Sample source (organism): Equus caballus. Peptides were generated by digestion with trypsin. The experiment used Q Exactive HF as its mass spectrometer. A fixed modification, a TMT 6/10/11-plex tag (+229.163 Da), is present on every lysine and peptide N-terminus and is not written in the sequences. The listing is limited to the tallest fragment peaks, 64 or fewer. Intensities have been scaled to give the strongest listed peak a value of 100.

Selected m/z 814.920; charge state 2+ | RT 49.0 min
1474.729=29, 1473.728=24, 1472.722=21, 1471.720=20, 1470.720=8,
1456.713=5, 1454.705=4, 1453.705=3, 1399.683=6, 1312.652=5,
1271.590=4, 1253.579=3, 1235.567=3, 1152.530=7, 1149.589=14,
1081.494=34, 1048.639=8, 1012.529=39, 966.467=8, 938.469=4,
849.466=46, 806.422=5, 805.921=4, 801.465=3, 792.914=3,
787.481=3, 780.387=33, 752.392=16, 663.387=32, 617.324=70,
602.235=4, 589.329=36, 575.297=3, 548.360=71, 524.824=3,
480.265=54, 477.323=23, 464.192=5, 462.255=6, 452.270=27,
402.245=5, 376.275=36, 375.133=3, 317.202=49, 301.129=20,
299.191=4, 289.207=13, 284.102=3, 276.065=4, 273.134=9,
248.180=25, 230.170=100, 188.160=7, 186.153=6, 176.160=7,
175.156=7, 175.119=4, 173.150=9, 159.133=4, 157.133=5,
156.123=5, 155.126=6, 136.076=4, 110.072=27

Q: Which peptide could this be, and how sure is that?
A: SYHYWDATK - 99%

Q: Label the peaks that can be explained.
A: 376.275 y1; 477.323 y2; 548.360 y3; 663.387 y4; 849.466 y5; 1012.529 y6; 1149.589 y7; 575.297 y7(2+); 1312.652 y8; 317.202 b1; 480.265 b2; 617.324 b3; 780.387 b4; 966.467 b5; 1081.494 b6; 1152.530 b7; 1253.579 b8; 462.255 b2-H2O; 1235.567 b8-H2O; 289.207 a1; 452.270 a2; 589.329 a3; 752.392 a4; 938.469 a5; 805.921 p-H2O(2+); 273.134 int YH-CO; 301.129 int YH; 464.192 int YHY; 602.235 int HYWD; 110.072 H immonium; 136.076 Y immonium; 230.170 cleaved tag; 806.422 p-H2O(2+) M+1

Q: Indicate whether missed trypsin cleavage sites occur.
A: Count: 0.